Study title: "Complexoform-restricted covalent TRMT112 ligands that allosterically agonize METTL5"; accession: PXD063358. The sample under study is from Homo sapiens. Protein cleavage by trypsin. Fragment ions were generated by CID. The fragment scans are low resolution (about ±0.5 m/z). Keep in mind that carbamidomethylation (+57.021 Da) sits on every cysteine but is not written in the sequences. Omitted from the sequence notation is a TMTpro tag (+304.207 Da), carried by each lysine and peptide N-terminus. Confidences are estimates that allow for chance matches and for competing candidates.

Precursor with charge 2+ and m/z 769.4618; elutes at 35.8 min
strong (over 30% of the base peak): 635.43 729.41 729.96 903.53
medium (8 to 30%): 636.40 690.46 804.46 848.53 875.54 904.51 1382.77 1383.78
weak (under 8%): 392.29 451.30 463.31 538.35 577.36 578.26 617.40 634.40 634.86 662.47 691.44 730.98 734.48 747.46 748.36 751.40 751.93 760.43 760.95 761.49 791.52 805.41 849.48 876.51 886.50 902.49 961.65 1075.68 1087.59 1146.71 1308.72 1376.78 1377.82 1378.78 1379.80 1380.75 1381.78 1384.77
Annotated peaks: {"729.41": "b5-H2O", "635.43": "y3", "903.53": "b7", "690.46": "b4", "904.51": "b7 M+1", "804.46": "b6", "848.53": "y6", "875.54": "a7", "636.40": "y3 M+1", "577.36": "b3", "451.30": "y1", "747.46": "b5", "760.43": "precursor-H2O²⁺", "961.65": "y7", "791.52": "y5", "392.29": "b1", "1075.68": "y8", "734.48": "y4", "1146.71": "y9", "662.47": "a4", "849.48": "y6 M+1", "805.41": "b6 M+1", "463.31": "b2", "617.40": "y3-H2O", "1087.59": "b9", "538.35": "y2", "886.50": "b7-NH3", "748.36": "b5 M+1", "691.44": "b4 M+1", "578.26": "b3 M+1"}
Leading candidate: SANLGGVPSK
P(correct): 99%
Chemical formula: C55[13C]14H118N14[15N]4O20
Precursor mass error: -2.0 ppm
Matched intensity: 74%
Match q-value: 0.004
Species: Homo sapiens
Precursor neutral mass: 1536.909 Da
Cleavage: one end was not made by the enzyme